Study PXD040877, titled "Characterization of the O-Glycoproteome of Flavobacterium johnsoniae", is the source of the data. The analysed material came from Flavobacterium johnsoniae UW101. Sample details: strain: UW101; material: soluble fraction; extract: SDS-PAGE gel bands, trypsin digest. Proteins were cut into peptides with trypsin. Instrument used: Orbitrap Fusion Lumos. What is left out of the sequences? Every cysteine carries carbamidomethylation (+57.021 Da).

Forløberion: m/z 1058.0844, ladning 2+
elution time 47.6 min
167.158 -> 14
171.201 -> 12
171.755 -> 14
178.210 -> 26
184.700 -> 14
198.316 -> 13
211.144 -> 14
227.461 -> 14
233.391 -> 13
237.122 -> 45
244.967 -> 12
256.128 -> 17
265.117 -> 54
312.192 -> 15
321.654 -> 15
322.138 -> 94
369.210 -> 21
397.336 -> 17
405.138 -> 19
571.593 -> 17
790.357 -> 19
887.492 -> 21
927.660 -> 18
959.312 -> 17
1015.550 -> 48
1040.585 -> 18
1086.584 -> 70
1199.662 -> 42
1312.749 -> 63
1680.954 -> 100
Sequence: TYGIPASIILAQGILESGAGR[Dimethyl]
Probability correct: 0.35
Next best: anything else (0.65)
Fragment matches: 211.144 IP internal, 237.122 a2, 256.128 PAS internal, 265.117 b2, 322.138 b3, 369.210 IPAS internal, 887.492 y9, 1015.550 y10, 1086.584 y11, 1199.662 y12, 1312.749 y13, 1680.954 y17